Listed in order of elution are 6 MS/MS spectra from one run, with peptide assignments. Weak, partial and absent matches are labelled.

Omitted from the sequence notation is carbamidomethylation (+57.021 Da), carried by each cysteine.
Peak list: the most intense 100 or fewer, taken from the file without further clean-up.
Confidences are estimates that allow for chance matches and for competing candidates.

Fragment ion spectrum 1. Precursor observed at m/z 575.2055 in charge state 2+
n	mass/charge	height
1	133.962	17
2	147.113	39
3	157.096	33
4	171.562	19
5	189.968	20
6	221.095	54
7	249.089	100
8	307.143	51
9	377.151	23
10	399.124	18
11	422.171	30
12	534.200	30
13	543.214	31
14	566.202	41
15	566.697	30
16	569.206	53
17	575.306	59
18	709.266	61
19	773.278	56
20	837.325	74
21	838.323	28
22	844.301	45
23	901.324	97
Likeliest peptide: M(+15.99)TGAGM(+31.99)MDCK
Confidence: low, 50%
Not ruled out: M(+15.99)TGAGMM(+31.99)DCK (low, 40%)
Explained peaks under the best match: y1 (147.113), a2 (221.095), b2 (249.089), y2 (307.143), b4 (377.151), y3 (422.171), p-H2O 2+ (566.202), p-NH3 2+ (566.697), y7 (844.301), y8 (901.324)

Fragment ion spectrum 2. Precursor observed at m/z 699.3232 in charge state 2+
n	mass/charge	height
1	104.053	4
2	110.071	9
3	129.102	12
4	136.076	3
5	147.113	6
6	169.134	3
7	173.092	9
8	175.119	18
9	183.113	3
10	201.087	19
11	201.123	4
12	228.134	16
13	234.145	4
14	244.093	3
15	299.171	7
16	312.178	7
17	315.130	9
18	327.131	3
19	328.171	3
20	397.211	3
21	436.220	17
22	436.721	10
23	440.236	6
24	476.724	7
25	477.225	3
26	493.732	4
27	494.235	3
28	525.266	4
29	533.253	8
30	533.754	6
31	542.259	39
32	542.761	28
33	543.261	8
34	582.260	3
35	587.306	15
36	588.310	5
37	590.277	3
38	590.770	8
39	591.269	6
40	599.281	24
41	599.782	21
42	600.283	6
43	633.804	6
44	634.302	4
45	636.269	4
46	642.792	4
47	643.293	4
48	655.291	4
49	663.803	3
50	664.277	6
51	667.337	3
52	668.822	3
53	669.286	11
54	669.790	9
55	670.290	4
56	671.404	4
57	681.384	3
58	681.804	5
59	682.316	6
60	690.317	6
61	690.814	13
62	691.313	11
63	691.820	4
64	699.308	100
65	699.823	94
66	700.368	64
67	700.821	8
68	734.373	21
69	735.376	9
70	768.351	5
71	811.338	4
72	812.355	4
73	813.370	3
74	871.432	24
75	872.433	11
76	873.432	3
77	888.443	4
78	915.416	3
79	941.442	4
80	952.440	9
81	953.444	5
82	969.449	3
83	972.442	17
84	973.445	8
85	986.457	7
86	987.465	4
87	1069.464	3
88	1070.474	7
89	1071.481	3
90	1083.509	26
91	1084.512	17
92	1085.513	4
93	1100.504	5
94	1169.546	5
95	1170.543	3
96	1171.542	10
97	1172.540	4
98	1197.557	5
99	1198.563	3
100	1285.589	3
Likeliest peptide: AENPDHFFQHR
Confidence: high, 99%
Not ruled out: none found
Monoisotopic mass: 1396.6272 Da
Explained peaks: imm. H (110.071), a2 (173.092), y1 (175.119), b2 (201.087), int. EN (244.093), y2 (312.178), b3 (315.130), int. NPD (327.131), y6 2+ (436.220), y6 2+ isotope (436.721), y3 (440.236), y7 2+ (493.732), y7 2+ isotope (494.235), y8-H2O 2+ (533.253), y8-H2O 2+ isotope (533.754), y8 2+ (542.259), y8 2+ isotope (542.761), y8 2+ 2nd isotope (543.261), y4 (587.306), y4 isotope (588.310), y9-H2O 2+ (590.277), y9-NH3 2+ (590.770), y9-NH3 2+ isotope (591.269), y9 2+ (599.281), y9 2+ isotope (599.782), y9 2+ 2nd isotope (600.283), y10-NH3 2+ (655.291), y10 2+ (663.803), p-H2O 2+ (690.317), p-NH3 2+ (690.814), p-NH3 2+ isotope (691.313), p-NH3 2+ 2nd isotope (691.820), y5 (734.373), y5 isotope (735.376), b7 (811.338), y6 (871.432), y6 isotope (872.433), y6 2nd isotope (873.432), y7 (986.457), y7 isotope (987.465), y8 (1083.509), y8 isotope (1084.512), y8 2nd isotope (1085.513), y9 (1197.557), y9 isotope (1198.563)

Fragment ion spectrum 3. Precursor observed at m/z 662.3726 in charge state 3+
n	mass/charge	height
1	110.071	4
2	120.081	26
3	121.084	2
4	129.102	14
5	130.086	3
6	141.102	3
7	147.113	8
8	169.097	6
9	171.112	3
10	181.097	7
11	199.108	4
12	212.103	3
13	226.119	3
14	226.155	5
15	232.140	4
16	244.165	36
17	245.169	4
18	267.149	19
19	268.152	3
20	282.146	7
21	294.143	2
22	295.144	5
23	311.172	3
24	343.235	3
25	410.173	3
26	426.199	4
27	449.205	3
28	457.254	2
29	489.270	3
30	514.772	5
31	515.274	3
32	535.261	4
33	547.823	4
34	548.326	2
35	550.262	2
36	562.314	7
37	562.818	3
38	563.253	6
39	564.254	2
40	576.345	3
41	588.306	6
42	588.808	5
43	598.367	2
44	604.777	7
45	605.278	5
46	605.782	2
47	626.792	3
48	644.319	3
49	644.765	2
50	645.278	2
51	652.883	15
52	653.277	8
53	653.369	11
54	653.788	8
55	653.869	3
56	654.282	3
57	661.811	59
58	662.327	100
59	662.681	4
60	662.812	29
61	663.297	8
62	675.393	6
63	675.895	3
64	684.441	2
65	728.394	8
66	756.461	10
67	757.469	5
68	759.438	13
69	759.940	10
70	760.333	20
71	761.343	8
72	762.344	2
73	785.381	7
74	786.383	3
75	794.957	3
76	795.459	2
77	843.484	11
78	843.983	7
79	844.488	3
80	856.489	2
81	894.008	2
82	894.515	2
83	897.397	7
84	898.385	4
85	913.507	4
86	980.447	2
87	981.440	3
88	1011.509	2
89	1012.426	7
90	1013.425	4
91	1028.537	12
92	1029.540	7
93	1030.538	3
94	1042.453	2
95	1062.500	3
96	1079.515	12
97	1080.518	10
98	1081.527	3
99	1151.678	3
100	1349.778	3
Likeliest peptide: PTTPAPAPTPVVKPAAPSTGK
Confidence: high, 99%
Not ruled out: none found
Monoisotopic mass: 1984.0993 Da
Explained peaks: y1-H2O (129.102), y1-NH3 (130.086), y1 (147.113), a2 (171.112), b2-H2O (181.097), b2 (199.108), b3-H2O (282.146), y5 (489.270), y12 2+ (576.345), y14 2+ (675.393), y14 2+ isotope (675.895), y8 (728.394), y16 2+ (759.438), y16 2+ isotope (759.940), y17 2+ (794.957), y17 2+ isotope (795.459), y18 2+ (843.484), y18 2+ isotope (843.983), y18 2+ 2nd isotope (844.488), y9 (856.489), y19 2+ (894.008), y19 2+ isotope (894.515), y12 (1151.678), y14 (1349.778)

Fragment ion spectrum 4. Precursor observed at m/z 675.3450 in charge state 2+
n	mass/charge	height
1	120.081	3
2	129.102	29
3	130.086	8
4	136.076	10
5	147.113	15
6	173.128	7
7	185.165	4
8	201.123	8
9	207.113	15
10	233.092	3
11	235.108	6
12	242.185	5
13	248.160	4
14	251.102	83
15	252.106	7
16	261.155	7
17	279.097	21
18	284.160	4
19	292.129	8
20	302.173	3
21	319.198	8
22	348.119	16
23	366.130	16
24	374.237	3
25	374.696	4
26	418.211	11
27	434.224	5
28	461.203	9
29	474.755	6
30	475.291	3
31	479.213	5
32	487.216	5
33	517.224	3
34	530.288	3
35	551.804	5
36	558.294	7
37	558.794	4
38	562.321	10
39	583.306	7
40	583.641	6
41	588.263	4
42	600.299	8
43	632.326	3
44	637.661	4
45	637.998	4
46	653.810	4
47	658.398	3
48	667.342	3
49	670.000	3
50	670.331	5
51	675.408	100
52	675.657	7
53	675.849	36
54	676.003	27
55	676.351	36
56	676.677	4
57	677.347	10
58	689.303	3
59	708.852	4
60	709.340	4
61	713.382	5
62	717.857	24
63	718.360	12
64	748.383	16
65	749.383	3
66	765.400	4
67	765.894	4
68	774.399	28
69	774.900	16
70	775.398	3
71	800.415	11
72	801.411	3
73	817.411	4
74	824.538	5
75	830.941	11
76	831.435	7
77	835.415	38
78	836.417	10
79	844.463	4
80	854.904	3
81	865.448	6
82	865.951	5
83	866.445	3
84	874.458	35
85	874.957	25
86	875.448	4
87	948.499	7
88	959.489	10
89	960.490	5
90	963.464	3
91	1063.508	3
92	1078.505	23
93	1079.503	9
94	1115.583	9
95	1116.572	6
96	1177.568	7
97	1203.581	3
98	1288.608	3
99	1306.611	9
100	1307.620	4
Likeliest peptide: SFGVDQIRDNAK
Confidence: medium, 80%
Not ruled out: none found
Explained peaks: imm. F (120.081), y1-H2O (129.102), y1-NH3 (130.086), y1 (147.113), y2-NH3 (201.123), a2 (207.113), b2 (235.108), b3 (292.129), y10 2+ (558.294), y10 2+ isotope (558.794), y7 (844.463), y8 (959.489), y8 isotope (960.490), y10 (1115.583), b11 (1203.581)

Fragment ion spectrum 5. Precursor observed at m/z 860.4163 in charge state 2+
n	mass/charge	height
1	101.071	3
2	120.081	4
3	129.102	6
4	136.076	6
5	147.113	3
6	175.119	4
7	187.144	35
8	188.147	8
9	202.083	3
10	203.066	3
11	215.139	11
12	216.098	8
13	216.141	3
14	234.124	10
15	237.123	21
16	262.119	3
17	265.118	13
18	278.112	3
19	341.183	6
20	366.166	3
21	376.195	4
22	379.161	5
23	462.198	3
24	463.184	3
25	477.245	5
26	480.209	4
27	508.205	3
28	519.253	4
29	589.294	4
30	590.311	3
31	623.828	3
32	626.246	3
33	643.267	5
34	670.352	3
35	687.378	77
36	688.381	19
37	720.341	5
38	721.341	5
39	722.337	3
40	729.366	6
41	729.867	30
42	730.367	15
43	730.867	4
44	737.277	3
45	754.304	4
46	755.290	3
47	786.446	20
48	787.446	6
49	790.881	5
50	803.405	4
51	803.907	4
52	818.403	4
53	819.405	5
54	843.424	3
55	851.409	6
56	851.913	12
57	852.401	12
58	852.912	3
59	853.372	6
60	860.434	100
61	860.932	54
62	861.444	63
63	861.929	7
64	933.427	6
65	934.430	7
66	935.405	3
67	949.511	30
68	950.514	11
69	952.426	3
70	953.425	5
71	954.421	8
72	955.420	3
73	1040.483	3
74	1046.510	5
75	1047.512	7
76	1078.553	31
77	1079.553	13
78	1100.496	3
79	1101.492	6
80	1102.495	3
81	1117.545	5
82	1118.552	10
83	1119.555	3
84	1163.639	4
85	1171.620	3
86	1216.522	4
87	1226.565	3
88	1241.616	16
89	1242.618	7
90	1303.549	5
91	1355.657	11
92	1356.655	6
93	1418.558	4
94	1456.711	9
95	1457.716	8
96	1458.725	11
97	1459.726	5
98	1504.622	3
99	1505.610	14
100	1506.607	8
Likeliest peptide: no confident match

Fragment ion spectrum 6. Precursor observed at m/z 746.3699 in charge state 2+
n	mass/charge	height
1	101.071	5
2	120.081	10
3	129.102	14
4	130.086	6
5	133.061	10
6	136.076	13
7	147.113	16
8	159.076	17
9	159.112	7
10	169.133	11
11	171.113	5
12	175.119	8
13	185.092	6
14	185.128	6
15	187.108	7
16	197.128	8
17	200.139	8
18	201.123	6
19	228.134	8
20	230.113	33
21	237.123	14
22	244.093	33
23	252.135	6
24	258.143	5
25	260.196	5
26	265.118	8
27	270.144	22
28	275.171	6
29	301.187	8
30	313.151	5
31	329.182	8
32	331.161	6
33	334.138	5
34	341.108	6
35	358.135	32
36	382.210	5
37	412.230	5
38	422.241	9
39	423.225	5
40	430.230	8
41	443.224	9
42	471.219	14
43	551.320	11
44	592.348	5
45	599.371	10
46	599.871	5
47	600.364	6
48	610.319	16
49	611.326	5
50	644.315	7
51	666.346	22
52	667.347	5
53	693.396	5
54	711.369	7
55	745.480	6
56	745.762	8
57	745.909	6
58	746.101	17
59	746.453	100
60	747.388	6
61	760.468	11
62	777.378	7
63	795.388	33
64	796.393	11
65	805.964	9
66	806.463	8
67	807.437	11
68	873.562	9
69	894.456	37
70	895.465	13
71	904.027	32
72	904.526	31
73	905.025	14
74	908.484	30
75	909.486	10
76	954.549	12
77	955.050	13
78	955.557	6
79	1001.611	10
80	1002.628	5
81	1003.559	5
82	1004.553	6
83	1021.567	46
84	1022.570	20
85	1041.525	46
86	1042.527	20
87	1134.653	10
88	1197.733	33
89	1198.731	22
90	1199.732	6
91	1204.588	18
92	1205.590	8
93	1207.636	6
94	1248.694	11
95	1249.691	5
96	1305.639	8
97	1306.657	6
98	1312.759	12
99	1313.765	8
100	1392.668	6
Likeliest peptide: VSTYFVEN(+0.98)GSFLK
Confidence: high, 99%
Not ruled out: none found
Monoisotopic mass: 1490.7293 Da
Explained peaks: imm. F (120.081), y1-H2O (129.102), y1-NH3 (130.086), imm. Y (136.076), y1 (147.113), a2 (159.112), b2 (187.108), y2 (260.196), b3-H2O (270.144), y5 (551.320), y11-H2O 2+ (644.315), y6 (666.346), y6 isotope (667.347), y7-H2O (777.378), y7 (795.388), y7 isotope (796.393), y8 (894.456), y8 isotope (895.465), y9 (1041.525), y9 isotope (1042.527), y10 (1204.588), y10 isotope (1205.590), y11 (1305.639), y12 (1392.668)

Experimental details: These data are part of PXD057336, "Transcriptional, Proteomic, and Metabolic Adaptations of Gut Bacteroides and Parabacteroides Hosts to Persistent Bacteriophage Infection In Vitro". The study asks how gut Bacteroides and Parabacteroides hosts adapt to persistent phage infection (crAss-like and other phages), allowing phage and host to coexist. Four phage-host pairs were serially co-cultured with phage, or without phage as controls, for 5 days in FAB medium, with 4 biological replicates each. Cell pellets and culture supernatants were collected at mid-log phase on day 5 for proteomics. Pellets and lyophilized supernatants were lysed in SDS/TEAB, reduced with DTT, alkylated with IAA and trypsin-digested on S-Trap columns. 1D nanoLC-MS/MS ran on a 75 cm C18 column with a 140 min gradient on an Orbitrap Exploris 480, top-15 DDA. Proteins were cut into peptides with trypsin. Acquisition details: instrument Orbitrap Exploris 480, fragmentation HCD.